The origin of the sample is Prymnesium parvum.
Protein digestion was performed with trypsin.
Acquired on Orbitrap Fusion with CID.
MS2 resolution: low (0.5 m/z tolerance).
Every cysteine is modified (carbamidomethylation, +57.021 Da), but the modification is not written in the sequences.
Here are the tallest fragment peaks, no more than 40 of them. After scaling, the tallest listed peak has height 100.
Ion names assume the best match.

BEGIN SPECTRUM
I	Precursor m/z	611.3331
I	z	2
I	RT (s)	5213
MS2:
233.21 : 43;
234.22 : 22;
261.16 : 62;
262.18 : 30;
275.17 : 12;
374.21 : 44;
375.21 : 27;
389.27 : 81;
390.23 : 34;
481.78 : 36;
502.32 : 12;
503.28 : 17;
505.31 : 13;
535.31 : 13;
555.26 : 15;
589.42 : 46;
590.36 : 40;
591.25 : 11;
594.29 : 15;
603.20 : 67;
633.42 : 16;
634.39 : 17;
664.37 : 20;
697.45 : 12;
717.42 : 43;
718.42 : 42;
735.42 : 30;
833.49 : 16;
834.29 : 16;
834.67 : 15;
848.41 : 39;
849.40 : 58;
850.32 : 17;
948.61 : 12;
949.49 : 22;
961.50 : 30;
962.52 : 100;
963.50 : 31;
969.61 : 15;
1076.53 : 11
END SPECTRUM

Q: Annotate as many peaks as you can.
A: 233.21 = a2, 261.16 = b2, 275.17 = y2, 374.21 = b3, 389.27 = y3, 502.32 = y4, 505.31 = b4, 555.26 = y9 2+, 589.42 = y5, 633.42 = b5, 717.42 = y6, 833.49 = b7, 848.41 = y7, 961.50 = y8

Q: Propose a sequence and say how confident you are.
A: LFLMQSLNQK
Est. probability: 99%

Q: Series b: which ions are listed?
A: b2, b3, b4, b5 and b7.

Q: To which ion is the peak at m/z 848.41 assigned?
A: m/z 848.41 is due to y7, that is, the last 7 residues (MQSLNQK), charge 1+.